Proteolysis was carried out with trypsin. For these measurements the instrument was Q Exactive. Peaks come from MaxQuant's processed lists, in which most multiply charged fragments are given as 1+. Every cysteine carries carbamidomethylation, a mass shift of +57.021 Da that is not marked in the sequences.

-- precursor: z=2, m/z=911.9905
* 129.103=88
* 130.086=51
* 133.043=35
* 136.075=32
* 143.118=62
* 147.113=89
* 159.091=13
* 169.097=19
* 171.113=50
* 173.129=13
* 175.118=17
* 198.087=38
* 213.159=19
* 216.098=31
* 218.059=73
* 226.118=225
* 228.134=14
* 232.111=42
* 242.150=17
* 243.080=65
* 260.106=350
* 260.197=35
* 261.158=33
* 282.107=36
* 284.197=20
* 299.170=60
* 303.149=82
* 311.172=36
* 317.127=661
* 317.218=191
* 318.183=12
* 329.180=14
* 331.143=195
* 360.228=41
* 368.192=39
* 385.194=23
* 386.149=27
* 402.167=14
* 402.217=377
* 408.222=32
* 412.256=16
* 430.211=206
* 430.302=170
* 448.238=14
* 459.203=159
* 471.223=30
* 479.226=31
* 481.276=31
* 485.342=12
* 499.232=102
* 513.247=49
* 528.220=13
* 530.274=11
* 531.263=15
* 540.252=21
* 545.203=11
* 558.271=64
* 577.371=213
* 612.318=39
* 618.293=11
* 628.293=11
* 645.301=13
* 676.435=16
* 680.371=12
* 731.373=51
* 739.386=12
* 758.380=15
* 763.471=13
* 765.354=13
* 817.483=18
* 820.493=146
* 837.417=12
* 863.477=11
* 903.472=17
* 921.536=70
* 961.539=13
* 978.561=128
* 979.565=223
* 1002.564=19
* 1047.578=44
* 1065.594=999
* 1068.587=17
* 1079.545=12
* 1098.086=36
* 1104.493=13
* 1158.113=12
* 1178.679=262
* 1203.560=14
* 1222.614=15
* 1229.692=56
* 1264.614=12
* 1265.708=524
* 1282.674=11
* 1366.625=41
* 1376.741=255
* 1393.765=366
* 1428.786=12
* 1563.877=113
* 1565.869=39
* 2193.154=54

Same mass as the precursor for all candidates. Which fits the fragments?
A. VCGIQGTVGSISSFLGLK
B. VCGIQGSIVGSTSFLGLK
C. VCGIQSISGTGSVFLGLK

Answer C: VCGIQSISGTGSVFLGLK.

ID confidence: 0.99
Fragment matches: y1-18 129.103; y1-17 130.086; imm. C(cam) 133.043; int(GI-28) 143.118; y1 147.113; int(GI) 171.113; int(QS-18) 198.087; int(QS) 216.098; int(CG) 218.059; a2 232.111; int(IQ) 242.150; b2 260.106; y2 260.197; int(FL) 261.158; int(LGL) 284.197; int(GIQ) 299.170; int(IQS-18) 311.172; b3 317.127; y3 317.218; int(FLG) 318.183; int(IQS) 329.180; int(CGI) 331.143; int(VFL) 360.228; a4 402.217; b4 430.211; y4 430.302; int(CGIQ) 459.203; y10-17^2 481.276; a5 530.274; b5 558.271; y5 577.371; b6 645.301; y6 676.435; b7 758.380; y7 763.471; y8 820.493; parent-17^2 903.472; y9 921.536; y10-17 961.539; y10 978.561; y11-18 1047.578; y11 1065.594; y12 1178.679; y13 1265.708; y14-17 1376.741; y14 1393.765; y16 1563.877